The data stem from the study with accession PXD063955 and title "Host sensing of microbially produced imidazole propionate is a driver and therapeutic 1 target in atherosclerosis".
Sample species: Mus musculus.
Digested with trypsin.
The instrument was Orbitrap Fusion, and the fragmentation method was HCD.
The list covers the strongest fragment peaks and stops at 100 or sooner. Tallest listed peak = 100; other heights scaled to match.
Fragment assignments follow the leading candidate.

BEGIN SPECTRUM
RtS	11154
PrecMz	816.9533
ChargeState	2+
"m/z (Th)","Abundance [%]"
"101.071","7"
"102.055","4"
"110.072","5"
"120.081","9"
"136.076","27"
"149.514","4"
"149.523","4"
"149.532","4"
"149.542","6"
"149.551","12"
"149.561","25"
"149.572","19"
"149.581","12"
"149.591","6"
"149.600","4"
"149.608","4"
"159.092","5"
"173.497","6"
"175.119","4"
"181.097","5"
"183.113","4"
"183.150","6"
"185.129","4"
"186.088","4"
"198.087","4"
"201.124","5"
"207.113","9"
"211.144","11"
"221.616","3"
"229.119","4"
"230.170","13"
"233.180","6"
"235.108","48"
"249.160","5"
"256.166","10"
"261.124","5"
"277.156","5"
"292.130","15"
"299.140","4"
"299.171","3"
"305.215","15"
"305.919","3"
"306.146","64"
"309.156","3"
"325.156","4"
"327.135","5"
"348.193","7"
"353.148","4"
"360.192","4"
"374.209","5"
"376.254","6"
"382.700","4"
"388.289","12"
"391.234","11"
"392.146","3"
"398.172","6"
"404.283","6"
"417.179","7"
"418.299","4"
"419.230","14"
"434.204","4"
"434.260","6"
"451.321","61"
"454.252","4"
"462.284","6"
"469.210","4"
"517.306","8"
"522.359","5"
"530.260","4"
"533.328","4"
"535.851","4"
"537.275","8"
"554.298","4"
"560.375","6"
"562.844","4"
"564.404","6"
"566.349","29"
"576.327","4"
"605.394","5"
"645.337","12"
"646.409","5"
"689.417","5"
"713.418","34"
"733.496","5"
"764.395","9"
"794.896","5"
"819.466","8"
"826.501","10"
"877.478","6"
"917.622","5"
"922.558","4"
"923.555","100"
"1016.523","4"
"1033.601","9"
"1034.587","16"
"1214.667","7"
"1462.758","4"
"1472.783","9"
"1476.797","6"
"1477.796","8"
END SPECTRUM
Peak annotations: {"101.071": "Imm-Q", "120.081": "Imm-F", "136.076": "Imm-Y", "183.150": "internal PL-CO", "185.129": "internal AL", "207.113": "a2+", "211.144": "internal PL", "235.108": "b2+", "249.160": "internal LY-CO", "256.166": "internal AAL", "277.156": "internal LY", "292.130": "internal YQ", "305.215": "whole tag", "306.146": "b3+", "348.193": "internal ALY", "391.234": "a4+", "419.230": "b4+", "451.321": "y1+", "462.284": "y5++", "517.306": "y6-H2O++", "566.349": "y2+", "713.418": "y3+", "826.501": "y4+", "923.555": "y5+", "1033.601": "y6-H2O+", "1034.587": "y6-NH3+", "1214.667": "y7+"}
What it could be:
1) YAALYQPLFDK[TMTpro], 99%
Error: +2.2 ppm; Bonds covered: 8 of 10; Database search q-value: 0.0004; Taxon: Mus musculus; Observed mass: 1631.892 Da; Order not fixed by the main ion series: Y1-A2, Y5-Q6